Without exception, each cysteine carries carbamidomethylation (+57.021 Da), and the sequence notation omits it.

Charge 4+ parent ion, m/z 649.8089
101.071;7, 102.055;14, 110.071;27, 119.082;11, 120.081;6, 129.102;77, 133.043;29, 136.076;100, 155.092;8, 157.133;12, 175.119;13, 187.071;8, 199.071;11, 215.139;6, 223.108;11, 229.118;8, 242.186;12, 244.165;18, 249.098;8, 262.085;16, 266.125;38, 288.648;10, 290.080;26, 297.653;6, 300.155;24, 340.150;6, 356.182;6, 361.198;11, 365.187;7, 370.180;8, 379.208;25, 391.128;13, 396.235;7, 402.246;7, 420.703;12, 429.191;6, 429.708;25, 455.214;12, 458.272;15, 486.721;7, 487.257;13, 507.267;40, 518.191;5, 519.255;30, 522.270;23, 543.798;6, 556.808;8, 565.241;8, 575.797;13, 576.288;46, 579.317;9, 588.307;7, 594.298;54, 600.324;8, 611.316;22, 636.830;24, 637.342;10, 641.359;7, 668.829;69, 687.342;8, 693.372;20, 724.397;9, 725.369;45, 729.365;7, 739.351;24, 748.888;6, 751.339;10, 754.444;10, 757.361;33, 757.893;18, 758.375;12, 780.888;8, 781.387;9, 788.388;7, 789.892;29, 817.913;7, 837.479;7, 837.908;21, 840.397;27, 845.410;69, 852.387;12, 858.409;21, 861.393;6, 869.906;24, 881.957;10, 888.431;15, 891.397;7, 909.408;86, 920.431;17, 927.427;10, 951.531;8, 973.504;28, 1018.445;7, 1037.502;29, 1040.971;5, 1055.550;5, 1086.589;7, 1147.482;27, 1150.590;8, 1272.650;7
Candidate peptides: {"HQIQSYTCEIDALKGTNDSLM(+15.99)R": "99%"}
Elemental formula: C107H174N32O39S2
Theoretical neutral mass: 2595.2057 Da
Matched intensity: 81%
Source protein: Desmin (DES, P17661)
Location: 326-347
Species: Homo sapiens
Observed mass: 2595.206 Da
Stretches of unproven order: H1-Q2, N17-D18, S19-M21
Peak assignments:
- Imm-Q, 101.071
- Imm-E, 102.055
- Imm-H, 110.071
- Imm-C(cam), 133.043
- Imm-Y, 136.076
- y1, 175.119
- DA internal, 187.071
- ID internal, 229.118
- LK internal, 242.186
- b2-NH3, 249.098
- TC internal, 262.085
- b2, 266.125
- b5-H2O++, 288.648
- CE internal, 290.080
- b5++, 297.653
- IDA internal, 300.155
- b3-H2O, 361.198
- b6-H2O++, 370.180
- b3, 379.208
- TCE internal, 391.128
- b7-H2O++, 420.703
- b7++, 429.708
- y4-CH4SO, 458.272
- y9-CH4SO++, 487.257
- b4, 507.267
- CEID internal, 518.191
- y9++, 519.255
- y4, 522.270
- y10-CH4SO++, 543.798
- b9-H2O++, 565.241
- y10++, 575.797
- b5-H2O, 576.288
- y11-CH4SO++, 579.317
- b5, 594.298
- y11++, 611.316
- y12-CH4SO++, 636.830
- y12++, 668.829
- y6-CH4SO, 687.342
- y13-CH4SO++, 693.372
- y13++, 725.369
- a6, 729.365
- b6-H2O, 739.351
- y6, 751.339
- b6, 757.361
- y14-CH4SO++, 757.893
- y14-H2O++, 780.888
- y14-H2O++ 13C, 781.387
- y7-CH4SO, 788.388
- y14++, 789.892
- y15-CH4SO++, 837.908
- b7-H2O, 840.397
- y8-CH4SO, 845.410
- y7, 852.387
- b7, 858.409
- y15-NH3++, 861.393
- y15++, 869.906
- y16-CH4SO++, 888.431
- y8-H2O, 891.397
- y8, 909.408
- y16++, 920.431
- y9-CH4SO, 973.504
- b8, 1018.445
- y9, 1037.502
- y10-CH4SO, 1086.589
- b9, 1147.482
- y10, 1150.590
- y12-CH4SO, 1272.650

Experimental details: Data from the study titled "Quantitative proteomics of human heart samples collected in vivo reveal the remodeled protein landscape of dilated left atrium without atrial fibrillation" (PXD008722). The biological source of the sample is Homo sapiens. Sample details: material: right atrium biopsy; clinical group: mitral valve regurgitation; fraction: 1. Peptides were generated by digestion with trypsin. The instrument in this experiment was Q Exactive; ions were fragmented by HCD.